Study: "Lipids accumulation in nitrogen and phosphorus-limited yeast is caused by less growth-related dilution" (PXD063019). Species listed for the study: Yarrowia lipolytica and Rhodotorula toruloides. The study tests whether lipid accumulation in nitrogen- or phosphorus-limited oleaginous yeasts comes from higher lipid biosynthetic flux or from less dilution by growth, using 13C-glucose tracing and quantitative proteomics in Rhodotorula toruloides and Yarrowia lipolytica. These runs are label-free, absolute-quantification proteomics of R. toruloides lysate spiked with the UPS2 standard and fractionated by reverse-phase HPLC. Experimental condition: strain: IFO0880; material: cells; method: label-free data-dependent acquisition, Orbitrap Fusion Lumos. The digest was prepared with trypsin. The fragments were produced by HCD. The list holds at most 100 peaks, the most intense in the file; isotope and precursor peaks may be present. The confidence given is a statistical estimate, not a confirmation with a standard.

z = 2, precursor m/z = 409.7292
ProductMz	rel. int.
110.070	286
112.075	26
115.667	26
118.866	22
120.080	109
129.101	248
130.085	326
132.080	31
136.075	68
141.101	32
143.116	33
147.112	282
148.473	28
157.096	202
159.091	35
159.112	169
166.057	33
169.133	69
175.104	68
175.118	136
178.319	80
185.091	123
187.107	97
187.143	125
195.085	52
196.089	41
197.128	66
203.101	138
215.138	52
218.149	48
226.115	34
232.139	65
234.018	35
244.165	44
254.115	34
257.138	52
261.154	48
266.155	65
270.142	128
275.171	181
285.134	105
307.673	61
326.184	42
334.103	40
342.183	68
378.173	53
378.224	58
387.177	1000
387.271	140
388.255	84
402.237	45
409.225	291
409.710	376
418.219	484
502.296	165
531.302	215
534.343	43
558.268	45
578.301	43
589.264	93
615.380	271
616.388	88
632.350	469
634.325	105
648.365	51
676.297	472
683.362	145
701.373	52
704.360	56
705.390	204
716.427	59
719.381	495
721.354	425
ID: VSTLWGR
Confidence in the match: near certain
Elemental formula: C37H59N11O10
Calculated monoisotopic mass: 817.4446 Da
Intensity explained: 25%
Bonds covered: 6 of 6
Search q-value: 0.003
Observed mass: 817.444 Da
Peptide ends: one end was not made by the enzyme
Residues whose order the peaks leave open: none
Peak assignments: 719.381 [y6] | 418.219 [y3] | 632.350 [y5] | 531.302 [y4] | 159.112 [a2] | 175.118 [y1] | 270.142 [b3-H2O] | 187.107 [b2] | 232.139 [y2] | 266.155 [y4++] | 307.673 [y5-H2O++] | 701.373 [y6-H2O] | 159.091 [Imm-W]